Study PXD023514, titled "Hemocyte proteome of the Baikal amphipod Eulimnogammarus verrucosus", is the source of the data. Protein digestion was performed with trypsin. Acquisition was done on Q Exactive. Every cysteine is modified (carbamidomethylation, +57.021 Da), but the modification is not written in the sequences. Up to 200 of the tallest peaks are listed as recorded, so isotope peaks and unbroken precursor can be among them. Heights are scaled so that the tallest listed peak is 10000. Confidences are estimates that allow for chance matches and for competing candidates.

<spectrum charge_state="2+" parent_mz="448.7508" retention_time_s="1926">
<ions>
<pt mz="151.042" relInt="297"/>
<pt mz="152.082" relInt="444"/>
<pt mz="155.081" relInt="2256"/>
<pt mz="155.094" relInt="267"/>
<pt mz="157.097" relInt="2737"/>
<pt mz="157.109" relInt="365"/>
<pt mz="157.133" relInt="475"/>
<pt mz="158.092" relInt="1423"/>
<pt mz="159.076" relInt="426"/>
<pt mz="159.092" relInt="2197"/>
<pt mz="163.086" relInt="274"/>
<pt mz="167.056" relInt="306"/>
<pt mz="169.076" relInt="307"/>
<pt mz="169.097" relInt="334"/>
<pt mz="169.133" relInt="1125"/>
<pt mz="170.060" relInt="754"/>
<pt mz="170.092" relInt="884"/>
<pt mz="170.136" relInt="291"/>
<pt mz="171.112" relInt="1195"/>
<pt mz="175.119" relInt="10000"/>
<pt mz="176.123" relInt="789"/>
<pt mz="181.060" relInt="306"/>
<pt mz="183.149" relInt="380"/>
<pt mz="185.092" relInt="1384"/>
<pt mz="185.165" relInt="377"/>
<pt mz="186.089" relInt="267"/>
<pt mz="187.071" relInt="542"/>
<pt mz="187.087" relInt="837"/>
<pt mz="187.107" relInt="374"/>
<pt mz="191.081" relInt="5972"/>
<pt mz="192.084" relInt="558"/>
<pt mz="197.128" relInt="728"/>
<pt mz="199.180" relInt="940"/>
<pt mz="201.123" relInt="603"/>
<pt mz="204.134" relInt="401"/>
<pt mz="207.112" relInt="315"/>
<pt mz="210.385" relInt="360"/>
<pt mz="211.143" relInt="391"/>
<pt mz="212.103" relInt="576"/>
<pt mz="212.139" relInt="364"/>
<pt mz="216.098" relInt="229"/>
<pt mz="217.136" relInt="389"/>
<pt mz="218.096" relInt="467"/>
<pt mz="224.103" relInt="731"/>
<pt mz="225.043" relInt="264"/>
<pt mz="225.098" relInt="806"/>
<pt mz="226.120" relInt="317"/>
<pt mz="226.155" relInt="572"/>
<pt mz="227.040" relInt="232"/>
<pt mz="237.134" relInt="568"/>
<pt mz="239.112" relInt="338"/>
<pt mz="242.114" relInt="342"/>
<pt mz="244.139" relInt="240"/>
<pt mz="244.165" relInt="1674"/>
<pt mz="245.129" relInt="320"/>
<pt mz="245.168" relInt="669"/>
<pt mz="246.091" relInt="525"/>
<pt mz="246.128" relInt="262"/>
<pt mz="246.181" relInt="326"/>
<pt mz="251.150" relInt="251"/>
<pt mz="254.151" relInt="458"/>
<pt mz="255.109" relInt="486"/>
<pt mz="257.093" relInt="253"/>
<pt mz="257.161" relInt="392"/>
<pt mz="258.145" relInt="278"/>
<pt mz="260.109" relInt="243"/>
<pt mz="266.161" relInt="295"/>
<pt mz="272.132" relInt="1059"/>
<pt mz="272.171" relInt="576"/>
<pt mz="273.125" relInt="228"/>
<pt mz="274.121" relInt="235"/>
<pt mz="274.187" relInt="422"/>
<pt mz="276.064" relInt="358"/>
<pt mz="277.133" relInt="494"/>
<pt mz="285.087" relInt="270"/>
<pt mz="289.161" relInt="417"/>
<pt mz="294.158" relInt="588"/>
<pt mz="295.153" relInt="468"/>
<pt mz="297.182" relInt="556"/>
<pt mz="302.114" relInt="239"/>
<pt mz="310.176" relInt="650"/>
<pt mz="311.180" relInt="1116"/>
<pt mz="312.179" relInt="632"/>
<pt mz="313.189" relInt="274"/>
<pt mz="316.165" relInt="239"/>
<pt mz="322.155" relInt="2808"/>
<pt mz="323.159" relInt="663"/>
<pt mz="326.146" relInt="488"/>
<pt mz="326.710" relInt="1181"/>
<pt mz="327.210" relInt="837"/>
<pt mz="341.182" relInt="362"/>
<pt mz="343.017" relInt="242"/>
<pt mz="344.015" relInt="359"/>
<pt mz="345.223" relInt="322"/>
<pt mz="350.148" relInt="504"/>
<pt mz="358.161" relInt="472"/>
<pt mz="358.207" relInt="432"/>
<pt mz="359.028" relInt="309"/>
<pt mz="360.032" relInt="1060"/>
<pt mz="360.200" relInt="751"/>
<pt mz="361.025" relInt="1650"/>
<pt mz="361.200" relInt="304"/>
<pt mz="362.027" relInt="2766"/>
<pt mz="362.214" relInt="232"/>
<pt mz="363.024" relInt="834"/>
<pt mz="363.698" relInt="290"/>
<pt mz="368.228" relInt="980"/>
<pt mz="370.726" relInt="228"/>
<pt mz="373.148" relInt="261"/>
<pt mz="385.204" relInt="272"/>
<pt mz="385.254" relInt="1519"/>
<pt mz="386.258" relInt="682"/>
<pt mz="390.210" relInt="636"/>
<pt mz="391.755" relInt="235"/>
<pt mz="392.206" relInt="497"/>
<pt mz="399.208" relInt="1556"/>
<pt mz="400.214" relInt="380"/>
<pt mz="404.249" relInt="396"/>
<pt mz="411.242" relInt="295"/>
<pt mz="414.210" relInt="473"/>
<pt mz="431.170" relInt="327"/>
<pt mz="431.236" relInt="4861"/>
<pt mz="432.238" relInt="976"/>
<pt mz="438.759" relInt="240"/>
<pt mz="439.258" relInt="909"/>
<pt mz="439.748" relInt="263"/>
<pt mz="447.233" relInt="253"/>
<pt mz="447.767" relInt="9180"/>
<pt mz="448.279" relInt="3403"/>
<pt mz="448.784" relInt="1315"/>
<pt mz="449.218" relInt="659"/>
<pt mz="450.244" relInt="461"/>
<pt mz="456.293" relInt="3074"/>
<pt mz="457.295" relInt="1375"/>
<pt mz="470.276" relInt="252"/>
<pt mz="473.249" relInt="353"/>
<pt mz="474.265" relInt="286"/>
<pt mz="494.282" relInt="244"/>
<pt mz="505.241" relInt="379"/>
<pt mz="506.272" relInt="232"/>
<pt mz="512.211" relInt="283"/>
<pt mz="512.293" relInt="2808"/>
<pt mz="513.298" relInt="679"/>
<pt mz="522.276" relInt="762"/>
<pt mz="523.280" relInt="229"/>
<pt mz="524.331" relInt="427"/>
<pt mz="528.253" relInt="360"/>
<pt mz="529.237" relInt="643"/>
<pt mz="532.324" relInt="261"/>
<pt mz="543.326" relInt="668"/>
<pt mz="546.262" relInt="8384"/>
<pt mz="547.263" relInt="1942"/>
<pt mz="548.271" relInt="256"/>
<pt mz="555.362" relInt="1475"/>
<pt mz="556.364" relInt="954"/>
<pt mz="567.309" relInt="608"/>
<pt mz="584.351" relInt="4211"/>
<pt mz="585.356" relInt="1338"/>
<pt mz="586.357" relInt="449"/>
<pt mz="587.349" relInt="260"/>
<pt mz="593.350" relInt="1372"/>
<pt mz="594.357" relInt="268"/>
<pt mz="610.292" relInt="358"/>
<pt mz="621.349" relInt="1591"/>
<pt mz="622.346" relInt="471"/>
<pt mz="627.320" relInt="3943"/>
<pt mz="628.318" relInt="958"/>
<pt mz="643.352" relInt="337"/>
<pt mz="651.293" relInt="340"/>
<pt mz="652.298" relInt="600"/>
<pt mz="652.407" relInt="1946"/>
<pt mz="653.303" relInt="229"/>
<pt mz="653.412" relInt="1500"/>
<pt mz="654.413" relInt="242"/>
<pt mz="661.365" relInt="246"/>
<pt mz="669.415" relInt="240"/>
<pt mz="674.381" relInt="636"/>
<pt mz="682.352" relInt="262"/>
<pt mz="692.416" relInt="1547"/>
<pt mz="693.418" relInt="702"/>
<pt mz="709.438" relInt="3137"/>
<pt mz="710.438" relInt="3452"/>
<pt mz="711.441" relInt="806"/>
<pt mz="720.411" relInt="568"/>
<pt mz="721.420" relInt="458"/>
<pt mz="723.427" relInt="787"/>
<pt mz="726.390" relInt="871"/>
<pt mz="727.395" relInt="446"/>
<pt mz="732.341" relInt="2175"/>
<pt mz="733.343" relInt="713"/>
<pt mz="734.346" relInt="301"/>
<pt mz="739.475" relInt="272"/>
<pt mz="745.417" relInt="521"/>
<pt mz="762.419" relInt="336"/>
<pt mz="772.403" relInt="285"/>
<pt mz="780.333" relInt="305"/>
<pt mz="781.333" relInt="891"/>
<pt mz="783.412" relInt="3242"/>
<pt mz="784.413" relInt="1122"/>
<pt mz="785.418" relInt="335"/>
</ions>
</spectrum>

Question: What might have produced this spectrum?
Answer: LGVDLSHR
Confidence in the match: confident

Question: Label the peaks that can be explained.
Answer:
- 157.109: y1-H2O
- 158.092: y1-NH3
- 171.112: b2
- 175.119: y1
- 176.123: y1 13C
- 295.153: y2-NH3
- 312.179: y2
- 363.698: y6 2+
- 385.204: b4
- 392.206: y7 2+
- 399.208: y3
- 400.214: y3 13C
- 439.748: precursor-H2O 2+
- 494.282: y4-H2O
- 512.293: y4
- 513.298: y4 13C
- 567.309: b6-H2O
- 610.292: y5-NH3
- 627.320: y5
- 628.318: y5 13C
- 726.390: y6
- 727.395: y6 13C
- 783.412: y7
- 784.413: y7 13C
- 785.418: y7 13C2

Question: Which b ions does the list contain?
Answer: b2 and b4.

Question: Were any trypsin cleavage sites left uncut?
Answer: Zero.

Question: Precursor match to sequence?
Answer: The calculated value is m/z 448.7511, and the resulting error is -0.6 ppm.